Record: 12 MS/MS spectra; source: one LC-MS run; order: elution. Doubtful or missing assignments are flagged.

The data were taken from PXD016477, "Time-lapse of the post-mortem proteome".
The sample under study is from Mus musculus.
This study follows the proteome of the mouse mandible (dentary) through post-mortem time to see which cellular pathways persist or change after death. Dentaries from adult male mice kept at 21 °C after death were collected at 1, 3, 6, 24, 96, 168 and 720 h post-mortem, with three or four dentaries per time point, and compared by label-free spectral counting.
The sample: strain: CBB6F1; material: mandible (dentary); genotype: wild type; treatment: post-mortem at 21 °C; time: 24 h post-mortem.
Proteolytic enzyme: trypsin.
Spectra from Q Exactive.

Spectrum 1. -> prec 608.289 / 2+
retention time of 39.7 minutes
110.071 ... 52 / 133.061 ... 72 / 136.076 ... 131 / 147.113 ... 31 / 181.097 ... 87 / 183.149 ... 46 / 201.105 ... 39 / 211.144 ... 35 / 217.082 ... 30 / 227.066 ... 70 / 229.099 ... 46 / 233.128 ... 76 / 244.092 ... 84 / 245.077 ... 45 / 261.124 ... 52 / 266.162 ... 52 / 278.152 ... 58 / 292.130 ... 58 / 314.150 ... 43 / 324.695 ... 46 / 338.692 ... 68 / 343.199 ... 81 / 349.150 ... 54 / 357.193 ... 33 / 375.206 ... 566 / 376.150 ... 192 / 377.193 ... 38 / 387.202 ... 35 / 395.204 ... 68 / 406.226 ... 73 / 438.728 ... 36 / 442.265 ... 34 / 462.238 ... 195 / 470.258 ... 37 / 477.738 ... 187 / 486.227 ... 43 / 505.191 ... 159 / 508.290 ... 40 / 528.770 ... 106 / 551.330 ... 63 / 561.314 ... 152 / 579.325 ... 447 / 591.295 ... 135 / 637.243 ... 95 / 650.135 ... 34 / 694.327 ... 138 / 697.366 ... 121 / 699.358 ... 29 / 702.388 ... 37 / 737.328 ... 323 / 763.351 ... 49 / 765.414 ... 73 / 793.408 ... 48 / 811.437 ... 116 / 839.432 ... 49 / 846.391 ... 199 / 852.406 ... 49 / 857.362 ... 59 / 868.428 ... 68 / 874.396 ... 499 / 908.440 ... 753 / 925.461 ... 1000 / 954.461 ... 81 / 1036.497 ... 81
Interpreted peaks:
  133.061 y1
  637.243 y5
  266.162 b2
  395.204 b3
  508.290 b4
  579.325 b5
  338.692 b6^2+
  954.461 b8
  477.738 b8^2+
  244.092 y2-H2O
  245.077 y2-NH3
  377.193 b3-H2O
  561.314 b5-H2O
  551.330 a5
  376.150 internal-PYD
  442.265 internal-KELA
  505.191 internal-PYDE
  110.071 imm H
  136.076 imm Y
Interpretation: HKELAPYDEN
Estimated probability: 99%
Alternative assignments: -

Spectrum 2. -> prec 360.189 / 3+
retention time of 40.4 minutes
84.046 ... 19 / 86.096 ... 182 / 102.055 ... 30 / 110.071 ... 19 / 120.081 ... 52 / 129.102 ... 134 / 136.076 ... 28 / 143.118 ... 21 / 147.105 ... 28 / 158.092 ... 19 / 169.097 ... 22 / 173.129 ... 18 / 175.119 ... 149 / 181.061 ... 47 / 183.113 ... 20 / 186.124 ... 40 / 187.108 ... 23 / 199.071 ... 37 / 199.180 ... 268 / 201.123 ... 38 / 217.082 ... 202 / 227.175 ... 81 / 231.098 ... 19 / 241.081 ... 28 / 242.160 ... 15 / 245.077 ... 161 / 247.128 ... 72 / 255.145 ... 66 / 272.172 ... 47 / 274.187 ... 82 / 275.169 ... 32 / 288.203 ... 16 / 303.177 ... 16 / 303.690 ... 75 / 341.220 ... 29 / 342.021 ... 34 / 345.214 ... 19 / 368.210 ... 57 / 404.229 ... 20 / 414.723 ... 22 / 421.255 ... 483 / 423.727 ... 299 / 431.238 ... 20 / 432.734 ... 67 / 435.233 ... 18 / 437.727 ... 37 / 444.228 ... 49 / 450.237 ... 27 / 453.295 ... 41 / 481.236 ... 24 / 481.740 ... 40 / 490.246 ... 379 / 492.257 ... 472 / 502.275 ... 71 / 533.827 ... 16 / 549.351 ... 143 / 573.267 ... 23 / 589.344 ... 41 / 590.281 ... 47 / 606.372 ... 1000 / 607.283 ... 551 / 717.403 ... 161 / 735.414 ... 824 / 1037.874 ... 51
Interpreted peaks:
  175.119 y1
  274.187 y2
  421.255 y3
  549.351 y4
  606.372 y5
  303.690 y5^2+
  735.414 y6
  368.210 y6^2+
  432.734 y7^2+
  490.246 y8^2+
  158.092 y1-NH3
  404.229 y3-NH3
  589.344 y5-NH3
  717.403 y6-H2O
  423.727 y7-H2O^2+
  481.236 y8-H2O^2+
  187.108 a2
  186.124 internal-GK
  217.082 internal-DE-CO
  245.077 internal-DE
  102.055 imm E
  120.081 imm F
Interpretation: VDEEGKFVR
Estimated probability: 99%
Alternative assignments: -

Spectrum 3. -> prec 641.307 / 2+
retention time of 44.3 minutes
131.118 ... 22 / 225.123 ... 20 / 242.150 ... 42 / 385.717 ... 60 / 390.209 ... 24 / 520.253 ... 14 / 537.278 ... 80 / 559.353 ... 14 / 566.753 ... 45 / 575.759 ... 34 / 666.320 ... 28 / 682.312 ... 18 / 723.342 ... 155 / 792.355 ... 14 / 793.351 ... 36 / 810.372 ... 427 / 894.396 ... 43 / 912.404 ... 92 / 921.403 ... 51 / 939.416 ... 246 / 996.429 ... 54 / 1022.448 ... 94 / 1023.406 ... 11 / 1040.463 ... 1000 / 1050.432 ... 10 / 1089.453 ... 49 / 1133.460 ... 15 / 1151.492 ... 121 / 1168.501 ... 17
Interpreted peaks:
  390.209 y3
  537.278 y4
  666.320 y5
  723.342 y6
  810.372 y7
  939.416 y8
  1040.463 y9
  242.150 b2
  520.253 y4-NH3
  793.351 y7-NH3
  921.403 y8-H2O
  1022.448 y9-H2O
  1151.492 y10-NH3
  575.759 y10-H2O^2+
  225.123 b2-NH3
Interpretation: LQTESGEFSRQ
Estimated probability: 99%
Alternative assignments: -

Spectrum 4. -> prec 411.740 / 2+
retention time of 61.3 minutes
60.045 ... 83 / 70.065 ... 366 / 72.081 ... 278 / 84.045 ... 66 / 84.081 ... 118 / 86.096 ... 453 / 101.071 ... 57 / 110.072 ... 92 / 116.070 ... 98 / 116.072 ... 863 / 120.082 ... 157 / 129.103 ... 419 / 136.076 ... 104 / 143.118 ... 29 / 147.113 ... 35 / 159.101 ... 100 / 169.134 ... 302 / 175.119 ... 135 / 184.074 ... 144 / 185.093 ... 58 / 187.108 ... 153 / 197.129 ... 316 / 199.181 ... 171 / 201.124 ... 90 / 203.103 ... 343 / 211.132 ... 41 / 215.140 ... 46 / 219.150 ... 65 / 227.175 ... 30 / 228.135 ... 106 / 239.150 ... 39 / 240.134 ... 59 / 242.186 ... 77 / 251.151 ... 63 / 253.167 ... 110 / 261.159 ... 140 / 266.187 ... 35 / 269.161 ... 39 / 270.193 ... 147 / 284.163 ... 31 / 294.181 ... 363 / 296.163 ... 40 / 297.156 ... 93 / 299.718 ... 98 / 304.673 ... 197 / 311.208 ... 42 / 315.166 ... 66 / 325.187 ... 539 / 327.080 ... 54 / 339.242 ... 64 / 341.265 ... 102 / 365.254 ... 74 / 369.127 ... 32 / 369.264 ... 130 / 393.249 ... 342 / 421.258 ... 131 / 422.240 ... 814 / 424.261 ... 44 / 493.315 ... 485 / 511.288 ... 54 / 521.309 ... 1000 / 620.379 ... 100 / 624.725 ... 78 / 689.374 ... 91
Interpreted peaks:
  116.070 y1
  203.103 y2
  197.129 b2
  294.181 b3
  393.249 b4
  521.309 b5
  620.379 b6
  185.093 y2-H2O
  284.163 y3-H2O
  511.288 y5-H2O
  169.134 a2
  266.187 a3
  365.254 a4
  493.315 a5
  297.156 internal-QVS-H2O
  315.166 internal-QVS
  325.187 internal-PVQ
  422.240 internal-PPVQ
  60.045 imm S
  70.065 imm P
  72.081 imm V
  84.045 imm Q-NH3
  101.071 imm Q
Interpretation: VPPVQVSP
Estimated probability: 98%
Alternative assignments: -

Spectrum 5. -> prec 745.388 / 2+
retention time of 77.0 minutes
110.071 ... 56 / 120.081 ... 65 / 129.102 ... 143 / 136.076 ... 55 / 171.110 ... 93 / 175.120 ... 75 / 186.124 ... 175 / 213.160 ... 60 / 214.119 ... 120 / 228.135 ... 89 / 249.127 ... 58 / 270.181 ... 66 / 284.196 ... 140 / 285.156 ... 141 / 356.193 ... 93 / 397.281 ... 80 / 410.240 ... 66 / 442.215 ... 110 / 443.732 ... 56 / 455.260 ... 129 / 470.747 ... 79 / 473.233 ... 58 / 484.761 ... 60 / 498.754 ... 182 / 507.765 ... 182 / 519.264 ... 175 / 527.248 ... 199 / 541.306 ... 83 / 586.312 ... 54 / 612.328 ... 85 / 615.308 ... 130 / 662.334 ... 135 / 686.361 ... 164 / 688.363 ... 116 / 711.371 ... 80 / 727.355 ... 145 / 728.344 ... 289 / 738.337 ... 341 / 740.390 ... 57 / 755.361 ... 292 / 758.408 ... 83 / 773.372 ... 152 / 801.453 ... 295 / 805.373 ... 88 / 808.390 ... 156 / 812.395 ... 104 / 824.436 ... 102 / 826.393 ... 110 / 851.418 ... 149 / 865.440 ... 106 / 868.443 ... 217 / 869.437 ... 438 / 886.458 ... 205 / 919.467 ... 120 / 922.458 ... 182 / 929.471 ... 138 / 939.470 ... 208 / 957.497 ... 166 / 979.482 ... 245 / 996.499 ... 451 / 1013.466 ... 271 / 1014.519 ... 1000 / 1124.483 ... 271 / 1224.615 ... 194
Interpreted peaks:
  249.127 y2
  615.308 b6
  773.372 b8
  886.458 b9
  443.732 b9^2+
  957.497 b10
  1014.519 b11
  507.765 b11^2+
  929.471 y10-NH3
  586.312 y12-H2O^2+
  527.248 b5-NH3
  755.361 b8-H2O
  868.443 b9-H2O
  869.437 b9-NH3
  470.747 b10-NH3^2+
  996.499 b11-H2O
  498.754 b11-H2O^2+
  1224.615 b13-NH3
  612.328 b13-H2O^2+
  186.124 internal-NV-CO
  214.119 internal-NV
  228.135 internal-LN
  285.156 internal-GLN
  356.193 internal-AGLN
Interpretation: QATKDAGTIAGLNVM
Estimated probability: 85%
Alternative assignments: -

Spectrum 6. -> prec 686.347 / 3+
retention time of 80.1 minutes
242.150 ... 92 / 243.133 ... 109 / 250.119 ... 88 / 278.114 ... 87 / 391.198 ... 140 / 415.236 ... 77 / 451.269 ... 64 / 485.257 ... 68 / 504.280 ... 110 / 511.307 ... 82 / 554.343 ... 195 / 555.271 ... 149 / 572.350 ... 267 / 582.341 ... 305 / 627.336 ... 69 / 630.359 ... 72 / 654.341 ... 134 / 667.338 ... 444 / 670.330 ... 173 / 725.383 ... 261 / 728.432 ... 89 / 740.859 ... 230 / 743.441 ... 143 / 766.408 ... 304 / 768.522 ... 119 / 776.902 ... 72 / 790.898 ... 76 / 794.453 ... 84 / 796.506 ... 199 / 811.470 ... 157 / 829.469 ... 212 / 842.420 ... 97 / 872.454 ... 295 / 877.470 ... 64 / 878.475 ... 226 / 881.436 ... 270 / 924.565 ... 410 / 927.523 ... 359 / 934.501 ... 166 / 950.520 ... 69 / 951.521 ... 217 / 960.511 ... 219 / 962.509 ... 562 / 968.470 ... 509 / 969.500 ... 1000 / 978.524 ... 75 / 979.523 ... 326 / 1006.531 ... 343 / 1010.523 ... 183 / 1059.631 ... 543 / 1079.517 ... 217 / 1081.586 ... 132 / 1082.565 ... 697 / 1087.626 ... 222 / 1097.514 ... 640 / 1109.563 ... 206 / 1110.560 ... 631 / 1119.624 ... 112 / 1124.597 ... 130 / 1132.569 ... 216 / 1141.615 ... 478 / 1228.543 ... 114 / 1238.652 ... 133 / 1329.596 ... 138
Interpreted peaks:
  504.280 y4
  667.338 y5
  766.408 y6
  881.436 y7
  968.470 y8
  1097.514 y9
  1228.543 y10
  1329.596 y11
  728.432 b7
  829.469 b8
  415.236 b8^2+
  960.511 b9
  1079.517 y9-H2O
  811.470 b8-H2O
Interpretation: ALKSSLQTMESDVYTEVR
Estimated probability: 90%
Alternative assignments: -

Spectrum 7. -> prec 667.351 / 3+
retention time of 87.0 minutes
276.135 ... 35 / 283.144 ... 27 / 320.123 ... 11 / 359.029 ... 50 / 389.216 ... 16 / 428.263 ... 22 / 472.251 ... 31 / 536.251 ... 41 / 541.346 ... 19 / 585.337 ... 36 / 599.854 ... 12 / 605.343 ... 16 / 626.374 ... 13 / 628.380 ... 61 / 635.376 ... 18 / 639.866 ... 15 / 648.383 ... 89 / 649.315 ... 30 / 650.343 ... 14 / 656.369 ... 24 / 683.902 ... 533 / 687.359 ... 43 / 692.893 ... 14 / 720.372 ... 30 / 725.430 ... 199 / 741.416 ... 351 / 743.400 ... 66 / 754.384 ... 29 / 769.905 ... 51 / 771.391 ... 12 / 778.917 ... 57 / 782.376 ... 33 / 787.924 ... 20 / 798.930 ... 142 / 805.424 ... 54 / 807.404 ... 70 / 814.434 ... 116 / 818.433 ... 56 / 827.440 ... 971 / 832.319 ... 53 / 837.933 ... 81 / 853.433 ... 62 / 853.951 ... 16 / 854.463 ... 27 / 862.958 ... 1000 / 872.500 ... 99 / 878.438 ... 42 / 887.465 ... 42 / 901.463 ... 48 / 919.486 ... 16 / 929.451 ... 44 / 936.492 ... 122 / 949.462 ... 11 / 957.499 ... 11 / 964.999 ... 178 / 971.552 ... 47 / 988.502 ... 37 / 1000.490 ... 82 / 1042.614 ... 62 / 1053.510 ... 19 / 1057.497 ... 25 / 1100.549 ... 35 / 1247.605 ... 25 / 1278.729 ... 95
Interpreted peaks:
  428.263 y4
  541.346 y5
  628.380 y6
  725.430 y7
  872.500 y8
  1042.614 y10
  599.854 y11^2+
  648.383 y12^2+
  683.902 y13^2+
  741.416 y14^2+
  798.930 y15^2+
  827.440 y16^2+
  862.958 y17^2+
  936.492 y18^2+
  964.999 y19^2+
  276.135 b3
  1278.729 y12-NH3
  639.866 y12-NH3^2+
  818.433 y16-H2O^2+
  853.951 y17-H2O^2+
Interpretation: AGFAGDDAPRAVFPSIVGRP
Estimated probability: 99%
Alternative assignments: -

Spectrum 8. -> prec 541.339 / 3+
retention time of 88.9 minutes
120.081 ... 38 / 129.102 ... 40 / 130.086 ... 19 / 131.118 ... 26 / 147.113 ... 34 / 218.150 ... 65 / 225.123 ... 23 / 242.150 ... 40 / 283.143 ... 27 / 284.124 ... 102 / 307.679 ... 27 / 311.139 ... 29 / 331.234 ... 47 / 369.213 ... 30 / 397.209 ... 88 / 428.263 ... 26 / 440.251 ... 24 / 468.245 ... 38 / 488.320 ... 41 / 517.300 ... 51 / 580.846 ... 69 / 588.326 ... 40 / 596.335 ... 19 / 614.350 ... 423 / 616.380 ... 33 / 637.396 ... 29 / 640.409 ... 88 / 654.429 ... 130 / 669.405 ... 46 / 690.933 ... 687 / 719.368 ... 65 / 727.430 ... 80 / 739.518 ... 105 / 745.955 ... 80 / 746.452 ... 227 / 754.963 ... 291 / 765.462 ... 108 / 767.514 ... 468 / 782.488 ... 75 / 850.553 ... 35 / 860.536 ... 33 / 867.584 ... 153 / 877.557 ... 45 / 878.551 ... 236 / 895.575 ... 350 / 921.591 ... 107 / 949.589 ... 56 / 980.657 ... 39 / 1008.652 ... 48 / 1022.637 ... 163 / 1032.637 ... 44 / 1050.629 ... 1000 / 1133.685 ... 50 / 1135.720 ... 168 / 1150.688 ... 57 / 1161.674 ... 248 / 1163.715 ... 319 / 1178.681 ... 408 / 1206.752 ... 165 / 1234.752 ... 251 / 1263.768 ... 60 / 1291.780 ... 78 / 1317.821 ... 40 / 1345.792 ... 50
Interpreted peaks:
  147.113 y1
  218.150 y2
  331.234 y3
  517.300 y5
  614.350 y6
  307.679 y6^2+
  727.430 y7
  640.409 y12^2+
  690.933 y13^2+
  754.963 y14^2+
  242.150 b2
  669.405 b6
  782.488 b7
  895.575 b8
  1008.652 b9
  1291.780 b12
  129.102 y1-H2O
  130.086 y1-NH3
  596.335 y6-H2O
  745.955 y14-H2O^2+
  746.452 y14-NH3^2+
  225.123 b2-NH3
  397.209 b4-NH3
  765.462 b7-NH3
  877.557 b8-H2O
  878.551 b8-NH3
  980.657 a9
  284.124 internal-PGE
  428.263 internal-TAVR
  468.245 internal-PGELA
Interpretation: IQTAVRLLLPGELAK
Estimated probability: 99%
Alternative assignments: -

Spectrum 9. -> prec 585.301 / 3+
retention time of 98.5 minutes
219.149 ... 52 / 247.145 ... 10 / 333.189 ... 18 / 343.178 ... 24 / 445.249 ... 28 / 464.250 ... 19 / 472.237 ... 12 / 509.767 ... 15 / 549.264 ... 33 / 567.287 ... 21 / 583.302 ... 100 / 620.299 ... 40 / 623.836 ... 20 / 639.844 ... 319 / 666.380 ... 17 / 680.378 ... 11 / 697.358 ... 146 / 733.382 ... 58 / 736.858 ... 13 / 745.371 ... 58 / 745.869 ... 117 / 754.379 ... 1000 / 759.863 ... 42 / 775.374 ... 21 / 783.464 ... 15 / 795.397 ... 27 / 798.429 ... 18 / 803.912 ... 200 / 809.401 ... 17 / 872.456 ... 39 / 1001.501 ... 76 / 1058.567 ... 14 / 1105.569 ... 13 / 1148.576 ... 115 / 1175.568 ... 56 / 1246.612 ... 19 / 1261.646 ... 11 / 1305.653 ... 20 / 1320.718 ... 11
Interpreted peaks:
  333.189 y3
  549.264 y5
  620.299 y6
  733.382 y7
  445.249 y8^2+
  509.767 y9^2+
  583.302 y10^2+
  639.844 y11^2+
  697.358 y12^2+
  754.379 y13^2+
  803.912 y14^2+
  247.145 b2
  872.456 y8-NH3
  1001.501 y9-NH3
  1148.576 y10-NH3
  1261.646 y11-NH3
  745.371 y13-H2O^2+
  745.869 y13-NH3^2+
  795.397 y14-NH3^2+
  343.178 b3-H2O
  219.149 a2
Interpretation: FVNDIFERIASEASR
Estimated probability: 99%
Alternative assignments: -

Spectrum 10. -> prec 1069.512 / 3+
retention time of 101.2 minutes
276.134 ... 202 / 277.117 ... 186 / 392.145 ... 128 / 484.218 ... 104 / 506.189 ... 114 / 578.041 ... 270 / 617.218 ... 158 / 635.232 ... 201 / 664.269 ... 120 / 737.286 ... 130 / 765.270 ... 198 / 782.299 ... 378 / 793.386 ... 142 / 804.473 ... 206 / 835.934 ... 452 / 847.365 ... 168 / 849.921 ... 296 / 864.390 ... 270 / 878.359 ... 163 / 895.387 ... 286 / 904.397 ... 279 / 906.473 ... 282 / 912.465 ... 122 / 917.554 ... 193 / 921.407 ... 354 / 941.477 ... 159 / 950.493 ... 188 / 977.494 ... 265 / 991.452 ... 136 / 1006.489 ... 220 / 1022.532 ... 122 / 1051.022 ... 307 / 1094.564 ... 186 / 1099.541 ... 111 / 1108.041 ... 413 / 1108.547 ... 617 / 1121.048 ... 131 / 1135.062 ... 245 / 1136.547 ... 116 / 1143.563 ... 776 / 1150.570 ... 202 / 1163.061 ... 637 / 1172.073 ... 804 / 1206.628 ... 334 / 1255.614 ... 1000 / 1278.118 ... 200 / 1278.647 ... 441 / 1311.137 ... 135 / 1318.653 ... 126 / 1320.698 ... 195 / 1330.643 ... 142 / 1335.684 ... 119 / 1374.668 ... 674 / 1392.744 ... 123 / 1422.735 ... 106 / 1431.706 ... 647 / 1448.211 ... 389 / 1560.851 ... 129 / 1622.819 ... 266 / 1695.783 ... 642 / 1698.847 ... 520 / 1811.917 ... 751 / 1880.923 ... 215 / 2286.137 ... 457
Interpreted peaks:
  864.390 y8
  921.407 y9
  277.117 b2
  392.145 b3
  635.232 b5
  782.299 b6
  895.387 b7
  1136.547 b9
  1374.668 b11
  1431.706 b12
  793.386 b14^2+
  1698.847 b15
  849.921 b15^2+
  1811.917 b16
  906.473 b16^2+
  1051.022 b19^2+
  1108.041 b20^2+
  2286.137 b21
  1143.563 b21^2+
  1172.073 b22^2+
  276.134 y2-H2O
  847.365 y8-NH3
  1278.118 y25-NH3^2+
  617.218 b5-H2O
  765.270 b6-NH3
  878.359 b7-NH3
  991.452 b8-NH3
  1255.614 b10-H2O
  1880.923 b17-H2O
  941.477 b17-NH3^2+
  1006.489 b18-H2O^2+
  1099.541 b20-NH3^2+
  1135.062 b21-NH3^2+
  1163.061 b22-H2O^2+
  1448.211 b28-H2O^2+
  484.218 internal-PNTNG
  506.189 internal-DENF
  1108.547 b20^2+ M+1
Interpretation: FEDENFILKHTGPGILSMANAGPNTNGSQF
Estimated probability: 99%
Alternative assignments: -

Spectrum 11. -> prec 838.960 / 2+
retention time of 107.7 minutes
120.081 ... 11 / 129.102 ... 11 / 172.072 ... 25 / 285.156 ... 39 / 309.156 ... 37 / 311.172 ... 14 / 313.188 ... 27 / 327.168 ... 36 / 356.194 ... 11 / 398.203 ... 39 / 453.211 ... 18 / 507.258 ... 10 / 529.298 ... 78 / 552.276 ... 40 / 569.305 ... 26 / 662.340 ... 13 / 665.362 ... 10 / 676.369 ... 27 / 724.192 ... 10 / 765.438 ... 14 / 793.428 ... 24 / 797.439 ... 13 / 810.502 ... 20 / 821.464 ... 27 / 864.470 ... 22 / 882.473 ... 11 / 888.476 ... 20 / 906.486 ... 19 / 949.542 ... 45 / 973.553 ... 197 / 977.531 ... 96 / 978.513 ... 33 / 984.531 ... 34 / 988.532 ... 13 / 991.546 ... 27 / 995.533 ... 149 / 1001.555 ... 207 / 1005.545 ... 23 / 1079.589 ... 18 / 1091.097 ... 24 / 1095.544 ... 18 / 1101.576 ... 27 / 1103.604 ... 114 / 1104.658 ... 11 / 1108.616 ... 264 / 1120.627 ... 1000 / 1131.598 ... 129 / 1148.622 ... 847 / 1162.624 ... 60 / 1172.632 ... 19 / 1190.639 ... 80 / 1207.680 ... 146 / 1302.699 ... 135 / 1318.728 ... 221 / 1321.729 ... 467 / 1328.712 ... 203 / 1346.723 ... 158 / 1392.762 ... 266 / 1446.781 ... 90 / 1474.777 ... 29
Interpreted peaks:
  529.298 y5
  676.369 y6
  995.533 y8
  1108.616 y9
  1207.680 y10
  1321.729 y11
  1392.762 y12
  172.072 b2
  285.156 b3
  356.194 b4
  569.305 b6
  1001.555 b9
  1148.622 b10
  1346.723 b12
  1474.777 b13
  313.188 y3-H2O
  978.513 y8-NH3
  453.211 b5-NH3
  552.276 b6-NH3
  665.362 b7-NH3
  821.464 b8-NH3
  984.531 b9-NH3
  1131.598 b10-NH3
  1328.712 b12-H2O
  973.553 a9
  1120.627 a10
  1318.728 a12
  1446.781 a13
  309.156 internal-PTQ-H2O
  327.168 internal-PTQ
  398.203 internal-PTQA
  120.081 imm F
Interpretation: GNLANVIRYFPTQAL
Estimated probability: 99%
Alternative assignments: -

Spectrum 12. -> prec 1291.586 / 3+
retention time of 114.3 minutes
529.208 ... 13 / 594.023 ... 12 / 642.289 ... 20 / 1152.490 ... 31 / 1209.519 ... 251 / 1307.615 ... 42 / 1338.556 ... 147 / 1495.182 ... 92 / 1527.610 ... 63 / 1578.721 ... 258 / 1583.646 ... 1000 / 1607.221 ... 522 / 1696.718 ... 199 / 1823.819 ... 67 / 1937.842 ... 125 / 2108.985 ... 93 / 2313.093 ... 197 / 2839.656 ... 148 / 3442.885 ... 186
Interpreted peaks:
  1152.490 y11
  1209.519 y12
  1338.556 y13
  1583.646 y16
  1696.718 y17
  2108.985 y21
  2313.093 y23
  1578.721 y32^2+
  1607.221 y33^2+
  529.208 b6-H2O
  642.289 b7-H2O
Interpretation: GIGM[Oxidation]GN[Deamidated]LGPAGMGMEGIGFGINKIGGMEGPFGGGMENMGR
Estimated probability: 50%
Alternative assignments: GIGM[Oxidation]GNLGPAGMGMEGIGFGINKIGGMEGPFGGGMENMGR via the M+1 peak (10%)